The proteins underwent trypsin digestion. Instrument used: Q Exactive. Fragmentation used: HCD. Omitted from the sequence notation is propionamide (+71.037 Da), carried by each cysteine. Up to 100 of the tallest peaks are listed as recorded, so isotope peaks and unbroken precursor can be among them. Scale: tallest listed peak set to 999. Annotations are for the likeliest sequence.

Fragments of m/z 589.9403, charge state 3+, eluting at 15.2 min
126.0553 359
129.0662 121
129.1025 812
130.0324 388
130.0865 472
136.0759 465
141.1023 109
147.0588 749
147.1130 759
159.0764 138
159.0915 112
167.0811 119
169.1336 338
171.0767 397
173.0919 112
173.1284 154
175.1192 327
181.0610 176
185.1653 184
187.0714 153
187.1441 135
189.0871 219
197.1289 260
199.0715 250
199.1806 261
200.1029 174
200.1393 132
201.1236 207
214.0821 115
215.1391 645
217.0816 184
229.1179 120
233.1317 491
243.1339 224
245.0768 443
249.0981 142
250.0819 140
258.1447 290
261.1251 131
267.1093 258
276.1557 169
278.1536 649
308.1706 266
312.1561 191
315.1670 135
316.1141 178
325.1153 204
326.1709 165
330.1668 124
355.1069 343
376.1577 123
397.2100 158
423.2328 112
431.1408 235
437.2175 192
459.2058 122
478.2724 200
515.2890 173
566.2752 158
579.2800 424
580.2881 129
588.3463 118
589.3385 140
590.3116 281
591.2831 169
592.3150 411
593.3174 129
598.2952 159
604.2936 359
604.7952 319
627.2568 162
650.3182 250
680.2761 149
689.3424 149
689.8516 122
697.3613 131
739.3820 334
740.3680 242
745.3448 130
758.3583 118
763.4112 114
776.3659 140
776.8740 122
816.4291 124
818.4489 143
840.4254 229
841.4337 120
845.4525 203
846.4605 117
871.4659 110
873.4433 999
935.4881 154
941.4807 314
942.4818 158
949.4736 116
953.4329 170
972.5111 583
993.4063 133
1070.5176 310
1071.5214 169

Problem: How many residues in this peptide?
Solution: Residue count: 15.

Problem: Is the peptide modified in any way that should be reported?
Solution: No, none.

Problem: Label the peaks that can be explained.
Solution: 129.1025 -> y(1)-H2O | 130.0865 -> y(1)-NH3 | 147.1130 -> y(1) | 189.0871 -> a(2) | 199.0715 -> b(2)-H2O | 217.0816 -> b(2) | 261.1251 -> y(2)-NH3 | 278.1536 -> y(2) | 308.1706 -> GIH internal | 315.1670 -> NSI internal | 437.2175 -> GIHE internal | 478.2724 -> y(4) | 592.3150 -> y(5) | 593.3174 -> y(5)+i | 604.2936 -> y(10)²⁺ | 604.7952 -> y(10)²⁺+i | 680.2761 -> b(6)-H2O | 689.3424 -> y(12)²⁺ | 739.3820 -> y(6) | 776.3659 -> y(13)²⁺ | 776.8740 -> y(13)²⁺+i | 840.4254 -> y(7) | 841.4337 -> y(7)+i | 941.4807 -> y(8) | 942.4818 -> y(8)+i | 1070.5176 -> y(9) | 1071.5214 -> y(9)+i

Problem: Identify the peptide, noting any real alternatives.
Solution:
1. ESCGIHETTFNSIMK: high, 99%